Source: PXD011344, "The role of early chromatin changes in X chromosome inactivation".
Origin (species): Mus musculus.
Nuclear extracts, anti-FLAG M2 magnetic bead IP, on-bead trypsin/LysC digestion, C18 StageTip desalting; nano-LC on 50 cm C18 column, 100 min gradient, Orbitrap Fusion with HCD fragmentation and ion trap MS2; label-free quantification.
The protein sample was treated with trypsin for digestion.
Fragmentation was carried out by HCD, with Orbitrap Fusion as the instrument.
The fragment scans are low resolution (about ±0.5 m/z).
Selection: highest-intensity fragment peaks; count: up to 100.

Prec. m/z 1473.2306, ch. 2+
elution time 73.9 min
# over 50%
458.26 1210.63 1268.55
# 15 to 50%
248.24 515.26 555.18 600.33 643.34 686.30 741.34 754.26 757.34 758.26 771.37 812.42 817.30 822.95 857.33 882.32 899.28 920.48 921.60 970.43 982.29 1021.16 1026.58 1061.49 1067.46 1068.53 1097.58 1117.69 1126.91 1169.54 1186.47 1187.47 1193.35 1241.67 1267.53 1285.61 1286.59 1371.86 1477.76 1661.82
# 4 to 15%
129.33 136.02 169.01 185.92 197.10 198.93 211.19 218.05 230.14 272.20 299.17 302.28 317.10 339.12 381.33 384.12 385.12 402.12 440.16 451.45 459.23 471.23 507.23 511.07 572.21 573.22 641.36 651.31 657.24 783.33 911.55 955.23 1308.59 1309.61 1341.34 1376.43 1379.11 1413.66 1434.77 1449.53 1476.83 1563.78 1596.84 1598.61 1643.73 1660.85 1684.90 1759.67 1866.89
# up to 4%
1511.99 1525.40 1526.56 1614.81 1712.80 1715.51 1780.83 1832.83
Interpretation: MGQLGLGNQTDAVPSPAQIM(+15.99)YNGQPITK
Assignment confidence: confident
Formula: C126H205N35O42S2; Theoretical neutral mass: 2944.4423 Da; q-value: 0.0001; Protein match: Protein RCC2 (Rcc2, Q8BK67); Residues: 229-256; Stretches of unproven order: M1-G2, L4-L6, T10-A12, P16-A17, Q18-I19, G23-Q24, P25-I26, T27-K28
Matched peaks:
imm Y 136.02
y2-H2O+ 230.14
y2+ 248.24
b3-H2O+ 299.17
b3+ 317.10
a4+ 402.12
y4-H2O+ 440.16
y4+ 458.26
a6+ 572.21
b6+ 600.33
y6+ 643.34
b7+ 657.24
b8-NH3+ 754.26
y7+ 757.34
b8+ 771.37
b9-NH3+ 882.32
b9+ 899.28
y8+ 920.48
y8+ isotope 921.60
y9+ 1067.46
y9+ isotope 1068.53
b12-NH3+ 1169.54
b12+ 1186.47
b12+ isotope 1187.47
b13-H2O+ 1267.53
b13-NH3+ 1268.55
b13+ 1285.61
y11+ 1308.59
y11+ isotope 1309.61
y26++ 1379.11
y13+ 1476.83
y14+ 1563.78
y15-NH3+ 1643.73
y15+ 1660.85